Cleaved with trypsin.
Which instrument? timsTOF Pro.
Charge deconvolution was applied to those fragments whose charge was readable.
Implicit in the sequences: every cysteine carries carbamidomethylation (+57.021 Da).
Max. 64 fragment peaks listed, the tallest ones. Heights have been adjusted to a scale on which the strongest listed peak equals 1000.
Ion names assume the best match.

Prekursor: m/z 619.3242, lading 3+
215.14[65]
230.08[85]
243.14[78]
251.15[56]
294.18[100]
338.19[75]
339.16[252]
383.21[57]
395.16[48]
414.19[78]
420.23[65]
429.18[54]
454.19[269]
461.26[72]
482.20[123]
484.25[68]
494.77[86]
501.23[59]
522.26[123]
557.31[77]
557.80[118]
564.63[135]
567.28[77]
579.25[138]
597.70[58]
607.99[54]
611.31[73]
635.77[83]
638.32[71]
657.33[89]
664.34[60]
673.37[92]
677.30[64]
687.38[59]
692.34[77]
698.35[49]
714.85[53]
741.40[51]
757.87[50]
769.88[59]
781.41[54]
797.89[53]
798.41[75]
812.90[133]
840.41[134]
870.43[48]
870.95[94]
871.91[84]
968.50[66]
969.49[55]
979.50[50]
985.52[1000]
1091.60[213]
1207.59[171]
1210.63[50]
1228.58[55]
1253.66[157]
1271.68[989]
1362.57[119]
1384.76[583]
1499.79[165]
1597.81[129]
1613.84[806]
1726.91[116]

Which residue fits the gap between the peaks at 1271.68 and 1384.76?
The difference is 113.08, which corresponds to leucine or isoleucine (L/I), residue mass 113.08.

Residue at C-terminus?
Lysine, written K.

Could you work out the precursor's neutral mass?
Applying (m/z − 1.00728) × 3 yields 1854.951 Da.

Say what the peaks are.
y2 +FK: 294.18
y5 +EHI: 673.37
y8 +PSQ: 985.52
y9 2+ +K: 557.31
y11 +AS: 1271.68
y12 +I: 1384.76
y13 +D: 1499.79
y14 +N: 1613.84
y15 +L: 1726.91
b2 +EL: 243.14
b9: 968.50
y8-H2O 2+: 484.25
y11-H2O: 1253.66
y13-H2O 2+: 741.40
y14-H2O 2+: 798.41
b3-H2O: 339.16
b4-H2O: 454.19
b5-H2O: 567.28
b6-H2O: 638.32
a2: 215.14
int. ND: 230.08
int. HI: 251.15
int. PSQEHI: 692.34

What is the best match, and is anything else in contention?
#1 ELNDIASKPSQEHIFK (almost certain, 99%)

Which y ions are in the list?
y2, y5, y8, y9, y11, y12, y13, y14 and y15.

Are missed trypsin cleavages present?
None were missed.

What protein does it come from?
Integrin alpha-X (ITGAX, P20702), residues 300 to 315.